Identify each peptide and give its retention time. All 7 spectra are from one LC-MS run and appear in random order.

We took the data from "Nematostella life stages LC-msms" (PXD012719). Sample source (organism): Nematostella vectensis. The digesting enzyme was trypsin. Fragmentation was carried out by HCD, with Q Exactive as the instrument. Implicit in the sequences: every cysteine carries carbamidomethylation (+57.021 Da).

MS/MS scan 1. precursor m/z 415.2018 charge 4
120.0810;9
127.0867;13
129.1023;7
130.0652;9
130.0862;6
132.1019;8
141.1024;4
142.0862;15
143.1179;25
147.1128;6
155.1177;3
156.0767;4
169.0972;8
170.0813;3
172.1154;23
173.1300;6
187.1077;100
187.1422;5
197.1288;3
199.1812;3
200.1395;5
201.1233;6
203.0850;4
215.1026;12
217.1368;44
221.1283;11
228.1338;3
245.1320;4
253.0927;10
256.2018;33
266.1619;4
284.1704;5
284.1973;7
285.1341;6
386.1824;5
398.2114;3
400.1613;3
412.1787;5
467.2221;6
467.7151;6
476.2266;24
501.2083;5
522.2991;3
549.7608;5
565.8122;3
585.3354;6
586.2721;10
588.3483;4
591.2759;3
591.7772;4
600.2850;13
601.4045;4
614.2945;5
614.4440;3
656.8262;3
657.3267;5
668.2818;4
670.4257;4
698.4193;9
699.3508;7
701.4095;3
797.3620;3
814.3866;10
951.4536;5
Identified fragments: 147.11 = y1, 284.17 = y2, 398.21 = y3, 586.27 = y5, 814.39 = y7, 951.45 = y8, 476.23 = y8^2, 549.76 = y9^2, 600.29 = y10^2, 656.83 = y11^2, 215.10 = b2, 129.10 = y1-18, 130.09 = y1-17, 266.16 = y2-18, 797.36 = y7-17, 467.22 = y8-18^2, 467.72 = y8-17^2, 591.28 = y10-18^2, 591.78 = y10-17^2, 187.11 = a2, 217.14 = internal MI-28, 245.13 = internal MI, 253.09 = internal HD, 285.13 = internal FH, 386.18 = internal TFH, 400.16 = internal FHD, 501.21 = internal TFHD, 120.08 = imm(F), 657.33 = y11^2 13C
Possible sequences:
* DVMITFHDLGMNHK 0.99
Eluted at 81.7 min

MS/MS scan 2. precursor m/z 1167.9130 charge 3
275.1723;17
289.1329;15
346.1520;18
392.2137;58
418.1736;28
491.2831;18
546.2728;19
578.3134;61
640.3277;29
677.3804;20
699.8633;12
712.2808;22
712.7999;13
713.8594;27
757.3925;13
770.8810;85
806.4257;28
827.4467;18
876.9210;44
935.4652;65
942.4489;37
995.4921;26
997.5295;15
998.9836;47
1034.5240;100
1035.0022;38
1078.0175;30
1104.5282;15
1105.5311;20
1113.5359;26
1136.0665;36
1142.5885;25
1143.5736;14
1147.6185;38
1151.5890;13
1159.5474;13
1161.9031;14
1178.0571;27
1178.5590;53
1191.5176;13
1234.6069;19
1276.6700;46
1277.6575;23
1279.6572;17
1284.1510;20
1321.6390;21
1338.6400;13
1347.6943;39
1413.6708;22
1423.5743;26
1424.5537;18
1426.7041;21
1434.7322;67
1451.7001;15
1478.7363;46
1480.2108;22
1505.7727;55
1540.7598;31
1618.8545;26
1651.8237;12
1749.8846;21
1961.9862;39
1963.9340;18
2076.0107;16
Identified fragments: 392.21 = y4, 491.28 = y5, 578.31 = y6, 677.38 = y7, 806.43 = y8, 935.47 = y9, 1034.52 = y10, 1147.62 = y11, 1276.67 = y12, 1347.69 = y13, 1434.73 = y14, 1505.77 = y15, 1618.85 = y16, 1749.88 = y17, 1961.99 = y19, 2076.01 = y20, 1478.74 = y28^2, 418.17 = b4, 546.27 = b5, 827.45 = b8, 1142.59 = b11, 1279.66 = b12, 640.33 = b12^2, 1426.70 = b13, 713.86 = b13^2, 1540.76 = b14, 770.88 = b14^2, 876.92 = b16^2, 942.45 = b17^2, 998.98 = b18^2, 1078.02 = b20^2, 1113.54 = b21^2, 1178.06 = b22^2, 1234.61 = b23^2, 1284.15 = b24^2, 1104.53 = b21-18^2, 1161.90 = p-18^3, 289.13 = internal CK, 346.15 = internal GCK, 1178.56 = b22^2 13C
Possible sequences:
* SIGCKPIASLDHFNPDMLASAELVEEVSVGTSK 0.99
Eluted at 120.8 min

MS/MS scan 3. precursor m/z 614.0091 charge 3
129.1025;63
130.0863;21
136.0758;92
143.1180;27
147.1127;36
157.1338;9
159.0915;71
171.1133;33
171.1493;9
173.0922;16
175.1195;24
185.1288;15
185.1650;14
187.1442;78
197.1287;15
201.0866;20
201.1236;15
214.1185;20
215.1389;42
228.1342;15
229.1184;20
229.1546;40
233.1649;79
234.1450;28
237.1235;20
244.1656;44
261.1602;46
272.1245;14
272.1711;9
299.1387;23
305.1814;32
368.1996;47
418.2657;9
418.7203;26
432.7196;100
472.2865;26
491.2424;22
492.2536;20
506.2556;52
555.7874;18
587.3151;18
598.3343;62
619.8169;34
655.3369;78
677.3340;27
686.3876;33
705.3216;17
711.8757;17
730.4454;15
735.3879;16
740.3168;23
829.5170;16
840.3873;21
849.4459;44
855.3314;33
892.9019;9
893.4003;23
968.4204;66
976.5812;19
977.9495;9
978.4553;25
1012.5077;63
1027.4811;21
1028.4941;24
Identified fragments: 147.11 = y1, 234.15 = y2, 305.18 = y3, 418.27 = y4, 730.45 = y7, 829.52 = y8, 976.58 = y9, 598.33 = b5, 735.39 = b6, 368.20 = b6^2, 432.72 = b7^2, 506.26 = b8^2, 555.79 = b9^2, 619.82 = b10^2, 655.34 = b11^2, 711.88 = b12^2, 129.10 = y1-18, 130.09 = y1-17, 201.12 = y4-17^2
Possible sequences:
* RLNVDHEFVQAIIASK 0.99
Eluted at 82.3 min

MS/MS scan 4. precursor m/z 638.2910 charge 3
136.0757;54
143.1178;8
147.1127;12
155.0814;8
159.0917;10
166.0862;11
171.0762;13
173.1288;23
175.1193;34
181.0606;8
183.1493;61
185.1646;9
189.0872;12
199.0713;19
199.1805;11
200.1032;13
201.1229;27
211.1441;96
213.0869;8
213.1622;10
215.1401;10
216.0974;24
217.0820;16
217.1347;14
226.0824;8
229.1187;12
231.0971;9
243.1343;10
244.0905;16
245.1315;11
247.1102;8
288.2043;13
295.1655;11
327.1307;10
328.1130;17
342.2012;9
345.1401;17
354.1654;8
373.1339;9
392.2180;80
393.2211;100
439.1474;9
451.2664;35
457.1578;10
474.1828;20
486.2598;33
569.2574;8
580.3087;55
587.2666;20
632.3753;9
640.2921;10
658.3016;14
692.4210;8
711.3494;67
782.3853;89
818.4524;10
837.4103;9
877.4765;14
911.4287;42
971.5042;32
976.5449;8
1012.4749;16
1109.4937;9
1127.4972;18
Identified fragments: 175.12 = y1, 288.20 = y2, 451.27 = y3, 580.31 = y4, 711.35 = y5, 782.39 = y6, 911.43 = y7, 1012.47 = y8, 1127.50 = y9, 216.10 = b2, 345.14 = b3, 474.18 = b4, 587.27 = b5, 658.30 = b6, 1109.49 = y9-18, 199.07 = b2-17, 327.13 = b3-18, 328.11 = b3-17, 457.16 = b4-17, 569.26 = b5-18, 640.29 = b6-18, 189.09 = internal DT-28, 200.10 = internal AQ, 213.09 = internal TE-18, 215.14 = internal EL-28, 217.08 = internal DT, 226.08 = internal NE-18, 231.10 = internal TE, 243.13 = internal EL, 244.09 = internal NE, 373.13 = internal NEE, 136.08 = imm(Y)
Possible sequences:
* TNEELAQDTEAMEYLR 0.99
Eluted at 94.8 min

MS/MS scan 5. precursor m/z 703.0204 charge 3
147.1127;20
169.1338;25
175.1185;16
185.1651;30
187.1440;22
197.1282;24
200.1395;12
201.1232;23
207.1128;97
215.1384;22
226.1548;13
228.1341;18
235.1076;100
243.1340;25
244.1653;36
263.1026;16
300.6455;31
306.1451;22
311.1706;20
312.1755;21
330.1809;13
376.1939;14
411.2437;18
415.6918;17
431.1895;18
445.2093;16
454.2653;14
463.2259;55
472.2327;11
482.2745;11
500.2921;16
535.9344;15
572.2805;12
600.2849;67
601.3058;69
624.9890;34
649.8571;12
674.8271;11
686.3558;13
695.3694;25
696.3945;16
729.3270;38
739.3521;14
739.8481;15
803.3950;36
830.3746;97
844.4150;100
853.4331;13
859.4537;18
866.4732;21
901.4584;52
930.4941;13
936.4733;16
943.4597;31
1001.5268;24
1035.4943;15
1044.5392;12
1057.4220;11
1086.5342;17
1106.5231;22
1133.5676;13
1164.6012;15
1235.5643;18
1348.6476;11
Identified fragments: 175.12 = y1, 376.19 = y3, 463.23 = y4, 600.28 = y5, 300.65 = y5^2, 729.33 = y6, 830.37 = y7, 415.69 = y7^2, 943.46 = y8, 472.23 = y8^2, 1106.52 = y9, 1235.56 = y10, 1348.65 = y11, 674.83 = y11^2, 739.35 = y12^2, 803.40 = y13^2, 901.46 = y15^2, 601.31 = y15^3, 624.99 = y16^3, 235.11 = b2, 306.15 = b3, 1001.53 = b9, 1164.60 = b10, 844.42 = y14-17^2, 207.11 = a2, 169.13 = internal PV-28, 187.14 = internal IT-28, 197.13 = internal PV, 215.14 = internal IT, 243.13 = internal EI, 454.27 = internal PVKE, 696.39 = internal PVKEIE, 739.85 = y12^2 13C
Possible sequences:
* AYAPVKEIEYITEHSSNR 0.99
Eluted at 81.9 min

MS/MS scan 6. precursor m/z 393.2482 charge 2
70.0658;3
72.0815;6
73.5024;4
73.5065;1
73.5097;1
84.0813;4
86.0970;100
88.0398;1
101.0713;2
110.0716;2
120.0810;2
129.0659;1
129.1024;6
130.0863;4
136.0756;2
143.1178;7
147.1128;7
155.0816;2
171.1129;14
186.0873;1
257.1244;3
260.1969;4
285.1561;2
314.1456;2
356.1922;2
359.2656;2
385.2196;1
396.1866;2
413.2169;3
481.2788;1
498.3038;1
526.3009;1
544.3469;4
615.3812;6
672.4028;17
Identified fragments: 147.11 = y1, 260.20 = y2, 359.27 = y3, 544.35 = y5, 615.38 = y6, 672.40 = y7, 171.11 = b2, 526.30 = b6, 129.10 = y1-18, 130.09 = y1-17, 143.12 = a2, 498.30 = a6, 129.07 = internal GA, 186.09 = internal GQ, 257.12 = internal AGQ, 285.16 = internal GQV, 314.15 = internal GAGQ, 356.19 = internal AGQV, 72.08 = imm(V), 84.08 = imm(K-17), 86.10 = imm(L/I), 101.07 = imm(Q)
Possible sequences:
* LGAGQVIK 0.99
Eluted at 50.1 min

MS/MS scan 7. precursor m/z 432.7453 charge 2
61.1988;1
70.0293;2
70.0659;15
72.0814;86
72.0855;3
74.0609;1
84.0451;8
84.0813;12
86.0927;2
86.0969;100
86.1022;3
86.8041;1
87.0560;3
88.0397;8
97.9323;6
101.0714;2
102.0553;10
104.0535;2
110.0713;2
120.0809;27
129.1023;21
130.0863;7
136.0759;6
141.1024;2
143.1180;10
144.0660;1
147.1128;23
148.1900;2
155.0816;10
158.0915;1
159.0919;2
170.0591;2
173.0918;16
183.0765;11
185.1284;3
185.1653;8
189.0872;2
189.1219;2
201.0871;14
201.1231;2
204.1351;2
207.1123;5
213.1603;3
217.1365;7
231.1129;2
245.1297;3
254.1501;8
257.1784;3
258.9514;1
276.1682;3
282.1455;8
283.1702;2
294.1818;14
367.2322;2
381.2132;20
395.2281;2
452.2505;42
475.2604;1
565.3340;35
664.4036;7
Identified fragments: 147.11 = y1, 294.18 = y2, 381.21 = y3, 452.25 = y4, 565.33 = y5, 283.17 = y5^2, 664.40 = y6, 201.09 = b2, 129.10 = y1-18, 130.09 = y1-17, 276.17 = y2-18, 183.08 = b2-18, 282.15 = b3-18, 395.23 = b4-18, 102.06 = a1, 173.09 = a2, 185.13 = internal LA, 185.17 = internal VL-28, 213.16 = internal VL, 72.08 = imm(V), 84.05 = imm(E-18), 84.08 = imm(K-17), 86.10 = imm(L/I), 120.08 = imm(F)
Possible sequences:
* EAVLASFK 0.99
Eluted at 64.5 min